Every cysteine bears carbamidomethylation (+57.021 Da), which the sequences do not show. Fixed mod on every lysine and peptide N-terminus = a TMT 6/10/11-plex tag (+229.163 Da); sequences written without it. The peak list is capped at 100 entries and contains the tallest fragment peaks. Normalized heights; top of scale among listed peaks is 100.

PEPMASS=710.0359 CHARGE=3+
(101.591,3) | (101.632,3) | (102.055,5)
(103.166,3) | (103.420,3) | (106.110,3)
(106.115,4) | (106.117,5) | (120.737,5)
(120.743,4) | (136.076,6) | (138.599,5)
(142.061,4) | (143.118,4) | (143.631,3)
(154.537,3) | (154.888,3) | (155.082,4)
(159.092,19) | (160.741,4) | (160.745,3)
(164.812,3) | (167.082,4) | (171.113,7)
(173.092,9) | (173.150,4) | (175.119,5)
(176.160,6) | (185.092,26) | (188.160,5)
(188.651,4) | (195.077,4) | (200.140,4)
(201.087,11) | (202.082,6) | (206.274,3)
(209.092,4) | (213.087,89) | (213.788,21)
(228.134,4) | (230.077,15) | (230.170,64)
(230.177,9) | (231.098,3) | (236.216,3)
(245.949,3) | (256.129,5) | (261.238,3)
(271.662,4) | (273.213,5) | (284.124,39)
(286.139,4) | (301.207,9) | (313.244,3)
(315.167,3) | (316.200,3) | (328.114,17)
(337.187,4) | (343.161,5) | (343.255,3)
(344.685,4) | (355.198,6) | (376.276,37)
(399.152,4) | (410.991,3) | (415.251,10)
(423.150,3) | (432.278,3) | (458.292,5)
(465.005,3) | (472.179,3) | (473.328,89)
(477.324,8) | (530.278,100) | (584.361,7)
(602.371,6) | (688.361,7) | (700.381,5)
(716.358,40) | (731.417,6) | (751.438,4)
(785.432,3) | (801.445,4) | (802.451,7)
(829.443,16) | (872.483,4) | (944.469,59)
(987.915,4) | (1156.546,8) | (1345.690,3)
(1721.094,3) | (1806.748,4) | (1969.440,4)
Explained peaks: imm E at 102.055 | AV-CO internal at 143.118 | imm W at 159.092 | AV internal at 171.113 | AE-CO internal at 173.092 | DP-CO internal at 185.092 | AE internal at 201.087 | ND-CO internal at 202.082 | DP internal at 213.087 | ND internal at 230.077 | cleaved tag at 230.170 | a1 at 273.213 | PDA internal at 284.124 | DAV internal at 286.139 | b1 at 301.207 | DPD internal at 328.114 | y1 at 376.276 | DPDA internal at 399.152 | b2 at 415.251 | y2 at 473.328 | b3 at 530.278 | y3-H2O at 584.361 | y3 at 602.371 | a4 at 688.361 | b4 at 716.358 | y4 at 731.417 | a5 at 801.445 | y5 at 802.451 | b5 at 829.443 | b6 at 944.469 | b8 at 1156.546
Peptide: ANDWLDPDAVAEEPK - 99%
Chemical formula: C89[13C]8H148N20[15N]2O31
Theoretical neutral mass: 2127.0890 Da
Error: -1.5 ppm
Explained intensity: 74%
Bond coverage: 12 of 14
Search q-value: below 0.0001
Protein match: Guanylate kinase-associated protein mars (mars, Q7K3L1)
Protein's organism: Drosophila melanogaster
Stretches of unproven order: P7-D8, A9-V10

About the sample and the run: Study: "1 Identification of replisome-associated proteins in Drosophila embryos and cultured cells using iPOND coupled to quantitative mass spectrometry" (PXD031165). In terms of species, the sample is from Drosophila melanogaster. Experimental condition: material: whole embryos; time: 3-5 h after egg laying (post-MZT); extract: iPOND streptavidin pull-down of EdU-labelled nascent chromatin; multiplexed conditions: EdU pulse and thymidine chase replicates. Protein digestion was performed with trypsin. MS/MS fragmentation: HCD.